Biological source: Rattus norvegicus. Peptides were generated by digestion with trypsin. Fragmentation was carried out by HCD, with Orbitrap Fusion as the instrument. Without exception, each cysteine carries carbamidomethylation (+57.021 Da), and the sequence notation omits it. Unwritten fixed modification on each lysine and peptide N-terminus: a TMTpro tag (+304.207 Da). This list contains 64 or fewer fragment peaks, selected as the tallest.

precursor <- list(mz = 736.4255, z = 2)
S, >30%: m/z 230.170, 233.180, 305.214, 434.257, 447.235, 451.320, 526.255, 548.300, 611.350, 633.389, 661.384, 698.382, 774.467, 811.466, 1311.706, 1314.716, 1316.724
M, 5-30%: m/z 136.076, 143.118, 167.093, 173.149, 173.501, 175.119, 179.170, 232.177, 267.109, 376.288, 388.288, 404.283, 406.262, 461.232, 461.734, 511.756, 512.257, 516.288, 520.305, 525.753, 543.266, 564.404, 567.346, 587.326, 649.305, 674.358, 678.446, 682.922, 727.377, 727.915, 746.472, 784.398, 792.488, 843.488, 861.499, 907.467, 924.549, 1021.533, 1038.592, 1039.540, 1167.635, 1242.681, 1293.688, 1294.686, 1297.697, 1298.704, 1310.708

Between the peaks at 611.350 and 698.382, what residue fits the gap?
With a residue mass of 87.032, serine (S) matches the gap of 87.032.

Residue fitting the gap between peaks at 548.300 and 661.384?
Gap 113.084: leucine or isoleucine (L/I), residue mass 113.084.

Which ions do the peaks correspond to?
451.320 -> y1, 611.350 -> y2, 698.382 -> y3, 811.466 -> y4, 924.549 -> y5, 1038.592 -> y6, 434.257 -> b1, 548.300 -> b2, 661.384 -> b3, 774.467 -> b4, 861.499 -> b5, 1021.533 -> b6, 843.488 -> b5-H2O, 406.262 -> a1, 520.305 -> a2, 633.389 -> a3, 746.472 -> a4, 727.915 -> precursor-NH3^2, 305.214 -> whole tag

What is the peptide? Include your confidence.
ENLLSCK [confident, 99%]
Further peaks fit a co-eluting peptide: VYCGHEYTVNNLK (3+, m/z 735.72): 564.404 -> y2, 567.346 -> b2, 678.446 -> y3, 727.377 -> b3, 784.398 -> b4, 792.488 -> y4